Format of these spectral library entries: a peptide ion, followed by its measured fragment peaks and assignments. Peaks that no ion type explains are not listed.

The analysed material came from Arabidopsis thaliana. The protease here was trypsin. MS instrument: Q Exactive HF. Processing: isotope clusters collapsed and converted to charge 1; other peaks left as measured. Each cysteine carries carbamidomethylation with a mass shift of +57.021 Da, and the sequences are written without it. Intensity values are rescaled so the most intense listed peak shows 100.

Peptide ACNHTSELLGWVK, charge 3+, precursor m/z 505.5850
110.071 ... 28 "imm(H)"
129.102 ... 33 "y1-H2O"
130.086 ... 15 "y1-NH3"
133.043 ... 5 "imm(C(cam))"
147.113 ... 38 "y1"
159.091 ... 36 "imm(W)"
199.180 ... 19 "int LL-CO"
204.080 ... 6 "a2"
227.175 ... 6 "int LL"
232.075 ... 11 "b2"
244.108 ... 28 "int GW"
246.181 ... 33 "y2"
252.109 ... 15 "int NH"
301.686 ... 5 "y5^2"
336.129 ... 5 "b6^2"
357.190 ... 13 "int LGW"
400.653 ... 11 "b7^2"
432.259 ... 5 "y3"
489.281 ... 100 "y4"
584.227 ... 11 "b5"
585.315 ... 5 "y10^2"
602.368 ... 74 "y5"
642.337 ... 11 "y11^2"
713.848 ... 10 "y12-NH3^2"
715.455 ... 20 "y6"
782.282 ... 17 "b7-H2O"
800.298 ... 61 "b7"
913.376 ... 34 "b8"
1265.661 ... 9 "y11-H2O"
1443.698 ... 29 "y12"
Posterior probability: 0.99

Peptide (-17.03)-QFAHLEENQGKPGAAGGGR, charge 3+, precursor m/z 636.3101
155.081 ... 1 "int PG"
175.119 ... 2 "y1"
186.124 ... 10 "int GK"
226.118 ... 2 "int PGA"
297.155 ... 2 "int PGAA"
346.183 ... 2 "y4"
385.716 ... 2 "y9^2"
417.219 ... 3 "y5"
439.209 ... 7 "a4"
467.204 ... 13 "b4"
488.260 ... 1 "y6"
545.277 ... 7 "y7"
580.288 ... 9 "b5"
624.791 ... 2 "b11-NH3^2"
625.299 ... 2 "y8-NH3"
642.331 ... 100 "y8"
709.331 ... 9 "b6"
770.422 ... 1 "y9"
827.446 ... 3 "y10"
838.372 ... 8 "b7"
952.415 ... 8 "b8"
1069.544 ... 2 "y12"
1080.475 ... 9 "b9"
1120.469 ... 3 "b10-NH3"
1137.493 ... 12 "b10"
1198.591 ... 3 "y13"
1309.611 ... 2 "y14-H2O"
1327.630 ... 8 "y14"
1440.722 ... 10 "y15"
1577.773 ... 1 "y16"
Posterior probability: 0.99

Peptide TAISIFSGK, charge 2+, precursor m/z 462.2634
120.081 ... 35 "imm(F)"
129.103 ... 23 "y1-H2O"
130.087 ... 11 "y1-NH3"
145.097 ... 79 "a2"
147.113 ... 27 "y1"
155.082 ... 6 "b2-H2O"
157.134 ... 15 "int AI-CO"
173.092 ... 87 "b2"
173.128 ... 11 "int IS-CO"
183.113 ... 16 "int IS-H2O"
185.129 ... 9 "int AI"
186.124 ... 7 "y2-H2O"
201.123 ... 20 "int IS"
204.134 ... 7 "y2"
211.107 ... 5 "y4-NH3^2"
286.176 ... 7 "b3"
291.166 ... 16 "y3"
376.220 ... 8 "y7^2"
438.235 ... 21 "y4"
551.320 ... 15 "y5"
638.349 ... 100 "y6"
751.436 ... 86 "y7"
822.473 ... 11 "y8"
Posterior probability: 0.99

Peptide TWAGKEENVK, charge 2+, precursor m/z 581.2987
84.081 ... 2 "imm(K-NH3)"
129.066 ... 11 "int AG"
129.102 ... 8 "y1-H2O"
130.086 ... 4 "y1-NH3"
147.113 ... 10 "y1"
159.092 ... 3 "imm(W)"
186.124 ... 2 "int GK"
246.181 ... 2 "y2"
260.139 ... 58 "a2"
270.124 ... 2 "b2-H2O"
288.134 ... 43 "b2"
359.171 ... 6 "b3"
360.222 ... 3 "y3"
402.215 ... 2 "y7^2"
489.265 ... 3 "y4"
572.294 ... 4 "parent-H2O^2"
618.309 ... 7 "y5"
746.400 ... 3 "y6"
803.426 ... 25 "y7"
856.448 ... 2 "y8-H2O"
857.436 ... 3 "y8-NH3"
874.463 ... 84 "y8"
916.416 ... 4 "b8"
1015.477 ... 2 "b9"
1043.517 ... 3 "y9-NH3"
1060.544 ... 18 "y9"
1161.590 ... 100 "parent"
Posterior probability: 0.99

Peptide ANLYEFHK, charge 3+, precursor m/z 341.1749
74.061 ... 3 "y1^2"
84.045 ... 12 "imm(E-H2O)"
84.081 ... 17 "imm(K-NH3)"
86.097 ... 100 "imm(L/I)"
102.055 ... 9 "imm(E)"
110.072 ... 22 "imm(H)"
120.081 ... 20 "imm(F)"
129.102 ... 27 "y1-H2O"
130.086 ... 11 "y1-NH3"
136.076 ... 54 "imm(Y)"
147.113 ... 18 "y1"
158.092 ... 4 "a2"
169.061 ... 16 "b2-NH3"
186.087 ... 25 "b2"
200.139 ... 43 "int NL-CO"
228.134 ... 7 "int NL"
266.161 ... 7 "y2-H2O"
284.171 ... 26 "y2"
285.133 ... 11 "int FH"
414.177 ... 10 "int EFH"
418.717 ... 9 "y6^2"
431.239 ... 24 "y3"
542.271 ... 40 "y4-H2O"
560.282 ... 42 "y4"
723.346 ... 68 "y5"
933.445 ... 52 "y7-NH3"
Posterior probability: 0.99